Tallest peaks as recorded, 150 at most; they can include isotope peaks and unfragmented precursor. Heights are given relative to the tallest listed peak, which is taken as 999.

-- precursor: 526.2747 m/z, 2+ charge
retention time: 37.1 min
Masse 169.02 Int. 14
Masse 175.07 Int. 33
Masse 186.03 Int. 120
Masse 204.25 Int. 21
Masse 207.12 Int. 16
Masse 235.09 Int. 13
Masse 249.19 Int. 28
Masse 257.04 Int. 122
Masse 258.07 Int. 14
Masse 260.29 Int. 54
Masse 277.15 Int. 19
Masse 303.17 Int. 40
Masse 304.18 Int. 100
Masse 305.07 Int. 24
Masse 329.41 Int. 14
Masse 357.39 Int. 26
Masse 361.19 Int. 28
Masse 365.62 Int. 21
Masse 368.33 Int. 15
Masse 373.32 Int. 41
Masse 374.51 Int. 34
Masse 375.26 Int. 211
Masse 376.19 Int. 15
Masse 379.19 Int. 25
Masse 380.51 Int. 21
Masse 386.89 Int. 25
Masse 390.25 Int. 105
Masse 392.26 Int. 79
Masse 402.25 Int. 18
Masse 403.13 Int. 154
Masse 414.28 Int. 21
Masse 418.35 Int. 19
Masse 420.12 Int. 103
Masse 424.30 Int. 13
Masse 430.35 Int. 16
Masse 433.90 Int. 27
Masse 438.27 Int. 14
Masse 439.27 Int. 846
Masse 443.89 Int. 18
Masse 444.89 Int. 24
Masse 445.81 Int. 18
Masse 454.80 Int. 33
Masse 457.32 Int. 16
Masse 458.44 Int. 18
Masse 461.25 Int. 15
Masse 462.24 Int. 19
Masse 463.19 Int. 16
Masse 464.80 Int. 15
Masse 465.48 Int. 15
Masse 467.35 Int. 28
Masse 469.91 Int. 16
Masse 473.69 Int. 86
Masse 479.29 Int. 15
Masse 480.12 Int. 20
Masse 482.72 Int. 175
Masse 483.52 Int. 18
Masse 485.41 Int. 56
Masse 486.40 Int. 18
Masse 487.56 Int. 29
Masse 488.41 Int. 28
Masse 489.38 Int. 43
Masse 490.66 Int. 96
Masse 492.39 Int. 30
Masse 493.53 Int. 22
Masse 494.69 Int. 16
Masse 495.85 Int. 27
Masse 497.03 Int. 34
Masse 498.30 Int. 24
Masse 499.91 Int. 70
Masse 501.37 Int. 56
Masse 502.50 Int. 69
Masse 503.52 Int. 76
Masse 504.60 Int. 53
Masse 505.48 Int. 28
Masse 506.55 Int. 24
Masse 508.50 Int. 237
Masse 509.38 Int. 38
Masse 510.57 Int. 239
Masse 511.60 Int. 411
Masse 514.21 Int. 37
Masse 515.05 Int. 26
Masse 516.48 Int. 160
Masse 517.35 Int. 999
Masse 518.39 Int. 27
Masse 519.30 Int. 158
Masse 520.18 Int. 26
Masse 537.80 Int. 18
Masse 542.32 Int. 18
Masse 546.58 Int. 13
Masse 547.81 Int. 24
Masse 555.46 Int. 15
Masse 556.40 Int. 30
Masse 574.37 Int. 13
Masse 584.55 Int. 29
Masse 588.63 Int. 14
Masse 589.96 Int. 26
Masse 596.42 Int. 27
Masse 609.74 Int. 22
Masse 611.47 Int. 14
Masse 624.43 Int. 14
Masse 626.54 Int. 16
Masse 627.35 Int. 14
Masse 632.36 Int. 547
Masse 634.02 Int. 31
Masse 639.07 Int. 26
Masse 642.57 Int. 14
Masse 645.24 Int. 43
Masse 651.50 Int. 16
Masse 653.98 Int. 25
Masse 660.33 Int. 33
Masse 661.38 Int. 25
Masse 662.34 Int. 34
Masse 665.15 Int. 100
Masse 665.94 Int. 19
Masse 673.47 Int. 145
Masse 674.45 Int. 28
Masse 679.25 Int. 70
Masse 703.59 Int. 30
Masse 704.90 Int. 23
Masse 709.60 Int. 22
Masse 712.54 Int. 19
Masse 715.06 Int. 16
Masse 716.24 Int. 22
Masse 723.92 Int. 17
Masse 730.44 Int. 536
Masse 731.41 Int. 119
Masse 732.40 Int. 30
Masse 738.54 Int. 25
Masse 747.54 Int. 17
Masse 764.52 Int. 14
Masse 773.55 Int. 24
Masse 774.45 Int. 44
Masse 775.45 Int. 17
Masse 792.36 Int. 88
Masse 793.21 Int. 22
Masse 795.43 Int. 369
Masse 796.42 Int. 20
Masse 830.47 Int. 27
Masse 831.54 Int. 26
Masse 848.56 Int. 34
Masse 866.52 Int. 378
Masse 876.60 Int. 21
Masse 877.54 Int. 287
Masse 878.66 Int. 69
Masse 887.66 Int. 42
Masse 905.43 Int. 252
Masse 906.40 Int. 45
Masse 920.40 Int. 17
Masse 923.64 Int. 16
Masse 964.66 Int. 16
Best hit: ANAYLESVGK
Chance of being right: 99%
Alternatives: nothing close
Theoretical neutral mass: 1050.5346 Da
Matched intensity: 36%
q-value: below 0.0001
Source protein: Uracil-DNA glycosylase (ung, A6QEN4)
Position in protein: 199-208
Protein's organism: Staphylococcus aureus
Measured neutral mass: 1050.535 Da
Stretches of unproven order: none
Peak assignments: p-H2O^2 at 517.35 | y6 at 632.36 | y8 at 866.52 | y7 at 795.43 | b9 at 905.43 | y5 at 519.30 | b4-NH3 at 403.13 | b3 at 257.04 | b2 at 186.03 | y4 at 390.25 | b4 at 420.12 | y9^2 at 490.66 | a4 at 392.26 | b9 13C at 906.40 | b6-NH3 at 645.24 | y3 at 303.17 | b6 at 662.34 | b8-H2O at 830.47 | y5 13C at 520.18 | y2 at 204.25 | y7 13C at 796.42

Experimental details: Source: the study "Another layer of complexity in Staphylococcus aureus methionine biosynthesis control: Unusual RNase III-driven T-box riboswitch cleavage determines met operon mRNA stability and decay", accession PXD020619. Species sampled: Staphylococcus aureus subsp. aureus str. Newman. Sample details: strain: Newman; material: cells; medium: chemically defined medium without methionine; treatment: methionine addition after methionine deprivation; dose: 10 mM methionine; time: 240 min after methionine addition; method: Orbitrap Elite, label-free. The sample was digested using trypsin. The technique used to fragment the peptides was CID. Fragments were measured at unit resolution, so match them within 0.5 m/z.